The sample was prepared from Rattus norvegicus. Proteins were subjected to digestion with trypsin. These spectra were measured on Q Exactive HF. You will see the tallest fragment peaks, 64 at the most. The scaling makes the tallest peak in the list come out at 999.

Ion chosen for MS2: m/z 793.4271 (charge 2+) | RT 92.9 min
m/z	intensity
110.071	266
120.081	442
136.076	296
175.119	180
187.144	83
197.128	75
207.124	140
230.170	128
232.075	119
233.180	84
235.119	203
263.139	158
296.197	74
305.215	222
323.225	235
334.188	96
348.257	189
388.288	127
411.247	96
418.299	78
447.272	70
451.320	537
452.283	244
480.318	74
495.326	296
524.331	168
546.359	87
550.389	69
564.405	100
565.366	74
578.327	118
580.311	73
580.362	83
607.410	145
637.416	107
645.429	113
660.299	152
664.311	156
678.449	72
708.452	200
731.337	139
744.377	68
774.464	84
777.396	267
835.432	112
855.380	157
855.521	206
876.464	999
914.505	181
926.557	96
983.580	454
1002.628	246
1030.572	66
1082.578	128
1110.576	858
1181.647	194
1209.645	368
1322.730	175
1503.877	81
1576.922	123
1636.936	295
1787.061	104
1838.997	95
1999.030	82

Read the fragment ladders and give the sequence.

With m/z 793.4271 and charge 2+, the precursor has a neutral mass of 1584.840 Da.

y-ion series, C-terminus onward, starting at 19.018 (water plus a proton):
y1 175.119: +156.101 = R
y3 411.247: +236.128 = possibly H + V
y4 524.331: +113.084 = L/I
y5 637.416: +113.085 = L/I
y6 708.452: +71.036 = A
y7 855.521: +147.069 = F
y8 926.557: +71.036 = A
y9 983.580: +57.023 = G
Mass difference, last y ion to MH+: 602.27 = an open gap

In the b series, reading runs from the N-terminus and begins at a proton (1.007):
b1 452.283: +451.276 = F with the terminal +304.21
b? 660.299: +208.016 = an open gap
b? 731.337: +71.038 = A

b 452.283 plus y 983.580 differs from the neutral mass plus two protons by 150.99 = C(+47.98)

What the steps support is (+304.21)-FC(+47.98)GAFALL[236.128 Da]R; they leave the rest open. Leu and Ile weigh the same, so both are written L.

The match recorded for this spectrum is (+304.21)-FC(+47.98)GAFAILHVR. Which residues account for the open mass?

236.128 Da is HV, whose residues add up to 236.127.
Calculated mass 1584.841 Da; observed 1584.840 Da.

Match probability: 90%
Peak annotations:
175.119 → y_1
411.247 → y_3
524.331 → y_4
637.416 → y_5
708.452 → y_6
855.521 → y_7
926.557 → y_8
983.580 → y_9
452.283 → b_1
660.299 → b_3
731.337 → b_4
110.071 → H immonium
120.081 → F immonium
305.215 → whole tag